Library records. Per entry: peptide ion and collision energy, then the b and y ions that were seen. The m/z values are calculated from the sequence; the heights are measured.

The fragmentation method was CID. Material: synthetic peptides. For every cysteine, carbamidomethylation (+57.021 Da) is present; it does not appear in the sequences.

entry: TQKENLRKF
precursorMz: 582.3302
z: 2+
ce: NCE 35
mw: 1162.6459
mz: [934.547,870.479,806.452,714.378,677.409,601.294,499.791,487.251,467.777,450.282,358.208,294.181,282.187,230.114]
rel_int: [566,163,748,152,220,18,1000,345,664,260,83,106,28,130]
ion: ["y7","b7","y6","b6","y5","b5","b8 2+","b4","y7 2+","y3","b3","y2","y4 2+","b2"]

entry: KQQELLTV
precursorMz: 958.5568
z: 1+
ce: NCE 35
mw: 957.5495
mz: [841.478,830.462,740.430,702.403,627.346,574.345,514.262,445.302,385.219,332.218]
rel_int: [716,42,1000,40,240,14,62,4,28,4]
ion: ["b7","y7","b6","y6","b5","y5","b4","y4","b3","y3"]

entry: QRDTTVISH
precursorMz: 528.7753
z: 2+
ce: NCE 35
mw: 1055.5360
mz: [928.485,901.474,814.442,772.384,701.358,657.357,602.289,556.309,501.242,455.261,451.241,407.725,400.194,386.695,356.193,351.182,329.182,285.167,251.124,243.109,228.134,156.077]
rel_int: [30,1000,97,52,166,48,43,91,396,181,313,52,152,62,163,21,20,30,23,210,45,419]
ion: ["y8","b8","b7","y7","b6","y6","b5","y5","b4","y4","b8 2+","b7 2+","b3","y7 2+","y3","b6 2+","y6 2+","b2","b4 2+","y2","y4 2+","y1"]

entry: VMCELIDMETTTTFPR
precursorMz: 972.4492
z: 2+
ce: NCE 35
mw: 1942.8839
mz: [1769.779,1713.782,1672.727,1553.752,1525.658,1424.709,1424.611,1323.563,1311.625,1222.515,1198.541,1121.468,1083.514,992.425,952.473,922.915,861.384,823.431,777.379,746.358,722.383,633.273,621.336,599.774,542.261,520.288,520.189,476.740,419.240,391.147,272.172]
rel_int: [20,14,329,46,125,152,152,122,397,197,1000,352,335,151,427,31,220,559,15,404,424,193,654,4,13,282,282,9,402,23,54]
ion: ["b15","y14","b14","y13","b13","y12","b12","b11","y11","b10","y10","b9","y9","b8","y8","y15 2+","b7","y7","y13 2+","b6","y6","b5","y5","y10 2+","y9 2+","y4","b4","y8 2+","y3","b3","y2"]